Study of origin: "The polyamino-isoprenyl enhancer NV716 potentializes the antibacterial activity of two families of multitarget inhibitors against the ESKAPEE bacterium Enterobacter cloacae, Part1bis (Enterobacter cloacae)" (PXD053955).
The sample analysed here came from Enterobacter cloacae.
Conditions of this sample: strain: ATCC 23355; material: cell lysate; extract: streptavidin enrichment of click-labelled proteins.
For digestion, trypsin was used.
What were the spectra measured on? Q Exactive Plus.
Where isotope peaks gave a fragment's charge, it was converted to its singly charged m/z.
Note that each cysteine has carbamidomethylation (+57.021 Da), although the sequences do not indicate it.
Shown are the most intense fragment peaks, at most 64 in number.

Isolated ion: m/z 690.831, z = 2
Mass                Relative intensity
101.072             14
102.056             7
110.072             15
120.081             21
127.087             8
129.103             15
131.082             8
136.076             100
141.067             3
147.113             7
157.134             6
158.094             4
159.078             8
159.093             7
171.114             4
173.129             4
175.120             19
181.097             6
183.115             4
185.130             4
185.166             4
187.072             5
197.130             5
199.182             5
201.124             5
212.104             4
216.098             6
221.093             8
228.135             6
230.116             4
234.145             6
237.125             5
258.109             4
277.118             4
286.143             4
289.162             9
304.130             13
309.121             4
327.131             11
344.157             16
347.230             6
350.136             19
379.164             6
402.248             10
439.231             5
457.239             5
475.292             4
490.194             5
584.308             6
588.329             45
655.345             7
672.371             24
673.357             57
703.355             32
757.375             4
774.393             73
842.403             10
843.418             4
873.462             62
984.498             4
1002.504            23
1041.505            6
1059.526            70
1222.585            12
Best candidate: GTYGEVADWLNR
Probability: 99%
Chemical formula: C61H89N17O20
Intensity explained: 64%
Bond coverage: 10 of 11
Neutral mass: 1379.647 Da
Order not shown by the fragments: G1-T2
Fragment matches: 136.076 immonium Y, 774.393 y6, 1059.526 y9, 873.462 y7, 588.329 y4, 703.355 y5, 1002.504 y8, 350.136 internal YGE, 175.120 y1, 304.130 b3-H2O, 1222.585 y10, 402.248 y3, 289.162 y2, 221.093 internal YG, 131.082 a2, 159.078 b2, 102.056 immonium E, 159.093 immonium W, 228.135 internal LN, 379.164 b4, 187.072 internal GE, 490.194 b5-H2O, 286.143 internal GEV, 171.114 internal VA, 984.498 y8-H2O, 158.094 y1-NH3, 141.067 b2-H2O